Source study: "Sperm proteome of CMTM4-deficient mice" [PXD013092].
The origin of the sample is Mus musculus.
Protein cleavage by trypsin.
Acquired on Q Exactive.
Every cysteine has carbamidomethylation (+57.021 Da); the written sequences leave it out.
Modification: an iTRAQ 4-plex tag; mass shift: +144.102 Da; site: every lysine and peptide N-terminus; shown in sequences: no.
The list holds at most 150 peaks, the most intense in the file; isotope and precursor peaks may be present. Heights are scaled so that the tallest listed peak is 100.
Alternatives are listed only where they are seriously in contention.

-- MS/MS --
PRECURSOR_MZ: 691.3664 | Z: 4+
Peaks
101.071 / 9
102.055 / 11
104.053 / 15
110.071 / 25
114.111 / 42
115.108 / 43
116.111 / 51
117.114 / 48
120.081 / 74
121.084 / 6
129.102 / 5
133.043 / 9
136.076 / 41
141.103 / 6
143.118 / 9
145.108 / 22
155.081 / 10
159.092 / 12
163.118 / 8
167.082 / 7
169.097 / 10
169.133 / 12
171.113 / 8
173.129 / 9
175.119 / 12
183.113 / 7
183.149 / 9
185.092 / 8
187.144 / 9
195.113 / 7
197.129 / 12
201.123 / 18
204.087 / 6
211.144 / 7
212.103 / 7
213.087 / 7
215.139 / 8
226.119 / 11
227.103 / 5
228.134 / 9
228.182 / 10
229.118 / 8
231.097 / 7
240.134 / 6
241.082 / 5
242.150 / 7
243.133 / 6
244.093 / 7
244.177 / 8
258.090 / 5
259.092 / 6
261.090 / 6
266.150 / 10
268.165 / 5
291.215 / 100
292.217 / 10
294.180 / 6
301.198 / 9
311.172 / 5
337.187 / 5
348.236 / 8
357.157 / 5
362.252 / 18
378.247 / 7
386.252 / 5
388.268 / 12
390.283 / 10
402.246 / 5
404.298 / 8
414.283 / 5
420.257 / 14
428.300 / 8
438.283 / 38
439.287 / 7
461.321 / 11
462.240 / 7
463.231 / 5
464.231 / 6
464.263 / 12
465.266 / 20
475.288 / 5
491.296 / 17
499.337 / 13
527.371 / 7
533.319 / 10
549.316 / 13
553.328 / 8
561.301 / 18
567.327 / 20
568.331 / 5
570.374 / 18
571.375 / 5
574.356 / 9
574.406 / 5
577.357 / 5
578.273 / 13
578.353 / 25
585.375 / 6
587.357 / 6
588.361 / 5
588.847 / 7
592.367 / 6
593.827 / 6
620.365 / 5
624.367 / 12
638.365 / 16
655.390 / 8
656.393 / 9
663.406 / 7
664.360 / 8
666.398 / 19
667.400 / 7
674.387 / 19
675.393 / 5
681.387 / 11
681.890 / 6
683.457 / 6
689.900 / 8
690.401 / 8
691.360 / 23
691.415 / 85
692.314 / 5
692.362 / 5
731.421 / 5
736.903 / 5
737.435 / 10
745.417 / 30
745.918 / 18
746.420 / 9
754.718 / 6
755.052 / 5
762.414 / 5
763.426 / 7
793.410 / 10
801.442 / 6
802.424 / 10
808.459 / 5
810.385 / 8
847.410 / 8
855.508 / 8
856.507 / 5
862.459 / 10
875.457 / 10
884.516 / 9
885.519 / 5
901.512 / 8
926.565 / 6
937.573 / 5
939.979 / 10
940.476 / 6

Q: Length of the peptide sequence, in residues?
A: Residues: 23.

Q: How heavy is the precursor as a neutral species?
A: By the relation M = (m/z − 1.00728) × 4, M is 2761.436 Da.

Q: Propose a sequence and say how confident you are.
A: VLAAALGDLHAANQMEEFAVEFK (prob. 99%)

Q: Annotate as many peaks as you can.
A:
- 291.215: y(1)
- 120.081: F immonium
- 116.111: reporter ion
- 117.114: reporter ion
- 115.108: reporter ion
- 114.111: reporter ion
- 438.283: y(2)
- 745.417: b(14)^2
- 110.071: H immonium
- 145.108: intact tag
- 567.327: y(3)
- 666.398: y(4)
- 745.918: b(14)^2 iso1
- 570.374: b(5)
- 104.053: M immonium
- 499.337: b(4)
- 549.316: y(3)-H2O
- 624.367: b(12)^2
- 681.387: b(13)^2
- 102.055: E immonium
- 875.457: b(16)^2
- 737.435: y(5)
- 292.217: y(1) iso1
- 939.979: b(17)^2
- 802.424: b(15)-NH3^2
- 101.071: Q immonium
- 746.420: b(14)^2 iso2
- 855.508: b(8)
- 244.177: b(1)
- 553.328: b(10)^2
- 428.300: b(3)
- 667.400: y(4) iso1
- 439.287: y(2) iso1
- 588.847: b(11)^2
- 242.150: int(ALG)
- 121.084: F immonium iso1
- 683.457: b(6)
- 940.476: b(17)^2 iso1
- 681.890: b(13)^2 iso1
- 571.375: b(5) iso1
- 568.331: y(3) iso1
- 736.903: b(14)-NH3^2
- 856.507: b(8) iso1

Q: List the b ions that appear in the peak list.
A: b1, b3, b4, b5, b6, b8, b10, b11, b12, b13, b14, b16 and b17.

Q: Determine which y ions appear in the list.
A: y1, y2, y3, y4 and y5.